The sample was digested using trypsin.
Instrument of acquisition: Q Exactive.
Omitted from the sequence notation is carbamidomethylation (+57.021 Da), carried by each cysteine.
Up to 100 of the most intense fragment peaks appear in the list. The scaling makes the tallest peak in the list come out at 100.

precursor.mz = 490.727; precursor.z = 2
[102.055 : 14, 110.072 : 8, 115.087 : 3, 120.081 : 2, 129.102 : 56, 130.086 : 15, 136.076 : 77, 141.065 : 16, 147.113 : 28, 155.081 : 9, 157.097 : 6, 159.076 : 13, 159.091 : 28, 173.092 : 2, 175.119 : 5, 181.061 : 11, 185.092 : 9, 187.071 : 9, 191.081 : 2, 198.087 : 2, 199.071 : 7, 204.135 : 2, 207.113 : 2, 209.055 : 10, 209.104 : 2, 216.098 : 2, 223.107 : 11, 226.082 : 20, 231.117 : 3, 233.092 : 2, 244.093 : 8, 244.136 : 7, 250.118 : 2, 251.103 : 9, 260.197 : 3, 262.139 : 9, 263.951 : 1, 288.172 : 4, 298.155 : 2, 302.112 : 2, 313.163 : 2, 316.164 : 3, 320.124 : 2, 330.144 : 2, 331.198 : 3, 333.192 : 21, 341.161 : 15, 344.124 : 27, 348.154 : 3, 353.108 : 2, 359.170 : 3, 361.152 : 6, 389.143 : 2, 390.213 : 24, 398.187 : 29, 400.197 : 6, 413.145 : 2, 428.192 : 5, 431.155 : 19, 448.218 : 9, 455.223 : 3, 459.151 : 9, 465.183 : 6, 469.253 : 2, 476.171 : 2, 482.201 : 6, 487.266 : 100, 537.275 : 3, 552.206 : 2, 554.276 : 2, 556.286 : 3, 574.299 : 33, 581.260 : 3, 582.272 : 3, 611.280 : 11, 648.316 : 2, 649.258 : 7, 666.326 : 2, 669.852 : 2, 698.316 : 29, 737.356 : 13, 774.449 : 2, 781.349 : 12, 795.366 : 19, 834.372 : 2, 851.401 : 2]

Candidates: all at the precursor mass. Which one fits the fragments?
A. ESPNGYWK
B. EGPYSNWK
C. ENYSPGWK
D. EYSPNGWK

ENYSPGWK (C). Matching b and y ions: 3 for A, 4 for B, 9 for C and 4 for D.

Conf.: confident
Annotated peaks:
147.113	y1
333.192	y2
390.213	y3
487.266	y4
244.136	y4 2+
574.299	y5
737.356	y6
851.401	y7
244.093	b2
129.102	y1-H2O
130.086	y1-NH3
316.164	y2-NH3
469.253	y4-H2O
556.286	y5-H2O
834.372	y7-NH3
226.082	b2-H2O
389.143	b3-H2O
102.055	a1
216.098	a2
155.081	internal-PG
157.097	internal-SP-CO
185.092	internal-SP
223.107	internal-YS-CO
233.092	internal-YS-H2O
251.103	internal-YS
330.144	internal-YSP-H2O
341.161	internal-PGW
348.154	internal-YSP
428.192	internal-SPGW
136.076	imm(Y)
159.091	imm(W)